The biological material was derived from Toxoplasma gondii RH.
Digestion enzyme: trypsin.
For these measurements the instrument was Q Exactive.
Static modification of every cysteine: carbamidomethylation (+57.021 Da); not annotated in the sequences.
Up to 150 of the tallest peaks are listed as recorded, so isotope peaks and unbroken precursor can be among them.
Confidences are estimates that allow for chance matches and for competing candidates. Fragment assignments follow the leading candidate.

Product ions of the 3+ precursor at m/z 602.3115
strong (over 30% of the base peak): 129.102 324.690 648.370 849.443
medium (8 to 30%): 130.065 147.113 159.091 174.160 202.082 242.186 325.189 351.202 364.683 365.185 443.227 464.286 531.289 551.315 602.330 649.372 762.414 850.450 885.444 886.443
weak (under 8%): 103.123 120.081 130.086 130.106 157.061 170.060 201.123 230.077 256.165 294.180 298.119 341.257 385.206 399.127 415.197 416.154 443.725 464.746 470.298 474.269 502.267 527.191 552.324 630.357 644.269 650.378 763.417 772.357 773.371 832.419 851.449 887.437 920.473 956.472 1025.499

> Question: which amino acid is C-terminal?
Lysine, i.e. K.

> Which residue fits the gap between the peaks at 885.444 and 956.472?
The residue matching the gap of 71.028 is alanine (A), residue mass 71.037.

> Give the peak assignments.
147.11 is y(1) +K; 294.18 is y(2) +F; 351.20 is y(3) +G; 464.29 is y(4) +L; 551.32 is y(5) +S; 648.37 is y(6) +P; 324.69 is y(6)^2; 762.41 is y(7) +N; 849.44 is y(8) +S; 920.47 is y(9) +A; 242.19 is b(2) +IK; 341.26 is b(3) +V; 470.30 is b(4) +E; 885.44 is b(7) +WND; 443.23 is b(7)^2; 956.47 is b(8) +A; 129.10 is y(1)-18; 130.09 is y(1)-17; 630.36 is y(6)-18; 832.42 is y(8)-17; 773.37 is y(14)-18^2; 1025.50 is b(9)-18; 201.12 is internal SL; 202.08 is internal SN; 230.08 is internal ND; 415.20 is internal VEW; 416.15 is internal WND; 502.27 is internal PSLGF; 120.08 is imm. F; 159.09 is imm. W; 130.11 is y(1)-18 M+1; 325.19 is y(6)^2 M+1; 443.73 is b(7)^2 M+1; 649.37 is y(6) M+1; 650.38 is y(6) M+2; 763.42 is y(7) M+1; 850.45 is y(8) M+1; 851.45 is y(8) M+2; 886.44 is b(7) M+1

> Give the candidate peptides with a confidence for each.
  IKVEWNDASNPSLGFK | very strong, 99%